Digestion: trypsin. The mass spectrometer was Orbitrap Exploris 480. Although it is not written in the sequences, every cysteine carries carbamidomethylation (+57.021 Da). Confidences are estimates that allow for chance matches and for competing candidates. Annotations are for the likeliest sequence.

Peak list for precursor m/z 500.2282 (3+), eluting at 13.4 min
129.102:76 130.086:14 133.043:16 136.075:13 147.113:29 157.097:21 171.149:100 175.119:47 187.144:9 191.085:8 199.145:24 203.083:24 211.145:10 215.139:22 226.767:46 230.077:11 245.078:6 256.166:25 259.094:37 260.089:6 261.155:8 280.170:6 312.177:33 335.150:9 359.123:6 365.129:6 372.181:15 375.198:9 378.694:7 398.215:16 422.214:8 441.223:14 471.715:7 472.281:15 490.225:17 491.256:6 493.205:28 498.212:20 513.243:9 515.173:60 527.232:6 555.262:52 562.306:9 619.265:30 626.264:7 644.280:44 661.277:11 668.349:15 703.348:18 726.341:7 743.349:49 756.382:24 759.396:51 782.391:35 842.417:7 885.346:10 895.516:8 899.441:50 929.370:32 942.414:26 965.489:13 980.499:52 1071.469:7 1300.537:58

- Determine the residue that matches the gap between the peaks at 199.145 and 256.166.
  The observed gap, 57.021, agrees with the residue mass of glycine (G), 57.021.

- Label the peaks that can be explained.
  175.119,y1
312.177,y2
441.223,y3
555.262,y4
668.349,y5
782.391,y6
942.414,y7
471.715,y7²⁺
1071.469,y8
1300.537,y11
199.145,b2
256.166,b3
527.232,y8-H2O²⁺
171.149,a2
230.077,int(GGD)
359.123,int(GGDE)
133.043,C(cam) immonium

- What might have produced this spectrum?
  - VVGGDECNINEHR (confidence 0.99)

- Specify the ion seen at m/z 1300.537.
  For m/z 1300.537, the assignment is y11: the last 11 residues (GGDECNINEHR), charge 1+.